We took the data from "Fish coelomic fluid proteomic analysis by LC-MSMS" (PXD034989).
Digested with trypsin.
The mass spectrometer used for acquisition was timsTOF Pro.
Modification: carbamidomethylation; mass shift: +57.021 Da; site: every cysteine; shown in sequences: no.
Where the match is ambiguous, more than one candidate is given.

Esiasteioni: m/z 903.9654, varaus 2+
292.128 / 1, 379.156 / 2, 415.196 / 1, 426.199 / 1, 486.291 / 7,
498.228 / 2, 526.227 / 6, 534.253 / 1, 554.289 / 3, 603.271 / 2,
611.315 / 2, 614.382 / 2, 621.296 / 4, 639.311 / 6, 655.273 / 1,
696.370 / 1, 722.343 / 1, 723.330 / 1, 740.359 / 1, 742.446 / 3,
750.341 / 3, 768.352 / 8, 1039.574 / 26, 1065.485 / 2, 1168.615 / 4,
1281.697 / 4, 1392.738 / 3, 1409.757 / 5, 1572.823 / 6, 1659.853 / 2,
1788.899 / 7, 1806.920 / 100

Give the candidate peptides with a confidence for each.
  FSYQLEPAEGAKPIEK, secure

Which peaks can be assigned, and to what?
292.128 internal YQ, 379.156 internal SYQ, 426.199 internal PAEGA, 486.291 y4+, 526.227 b4+, 534.253 internal YQLE, 554.289 internal PAEGAK, 611.315 a5+, 614.382 y5+, 621.296 b5-H2O+, 639.311 b5+, 740.359 a6+, 742.446 y7+, 750.341 b6-H2O+, 768.352 b6+, 1039.574 y10+, 1065.485 b9+, 1168.615 y11+, 1281.697 y12+, 1392.738 y13-NH3+, 1409.757 y13+, 1572.823 y14+, 1659.853 y15+, 1806.920 precursor+

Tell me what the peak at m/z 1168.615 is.
The ion y11+ gives the peak at m/z 1168.615; it corresponds to the last 11 residues (EPAEGAKPIEK), charge 1+.

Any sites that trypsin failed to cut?
Missed sites: 0.